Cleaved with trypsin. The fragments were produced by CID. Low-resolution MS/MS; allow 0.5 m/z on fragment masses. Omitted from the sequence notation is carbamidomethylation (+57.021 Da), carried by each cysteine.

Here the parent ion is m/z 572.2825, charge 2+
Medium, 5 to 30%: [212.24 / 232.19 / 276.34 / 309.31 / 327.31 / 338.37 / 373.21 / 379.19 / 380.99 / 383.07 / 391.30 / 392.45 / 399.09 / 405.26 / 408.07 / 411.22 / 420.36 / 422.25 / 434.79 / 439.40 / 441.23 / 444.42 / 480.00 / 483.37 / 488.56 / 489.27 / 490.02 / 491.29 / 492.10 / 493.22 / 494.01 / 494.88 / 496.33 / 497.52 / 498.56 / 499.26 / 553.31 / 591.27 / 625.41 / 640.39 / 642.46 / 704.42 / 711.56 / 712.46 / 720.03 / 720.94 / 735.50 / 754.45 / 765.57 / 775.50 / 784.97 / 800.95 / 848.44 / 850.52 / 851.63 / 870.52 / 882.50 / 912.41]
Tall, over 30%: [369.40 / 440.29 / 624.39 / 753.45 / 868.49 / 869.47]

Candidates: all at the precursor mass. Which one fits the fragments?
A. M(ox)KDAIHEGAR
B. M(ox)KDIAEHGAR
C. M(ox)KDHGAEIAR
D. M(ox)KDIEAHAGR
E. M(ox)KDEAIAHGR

Pick E, M(ox)KDEAIAHGR. Count of matched b and y ions: 7 for A, 9 for B, 8 for C, 11 for D and 15 for E.

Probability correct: 0.99
Assigned peaks: [(868.49, "y8"), (440.29, "y4"), (753.45, "y7"), (624.39, "y6"), (369.40, "y3"), (869.47, "y8+i"), (754.45, "y7+i"), (441.23, "y4+i"), (704.42, "b6"), (391.30, "b3"), (625.41, "y6+i"), (276.34, "b2"), (434.79, "y8(2+)"), (232.19, "y2"), (553.31, "y5"), (912.41, "b8"), (775.50, "b7"), (735.50, "y7-H2O"), (422.25, "y4-H2O"), (373.21, "b3-H2O"), (392.45, "b3+i"), (850.52, "y8-H2O"), (591.27, "b5")]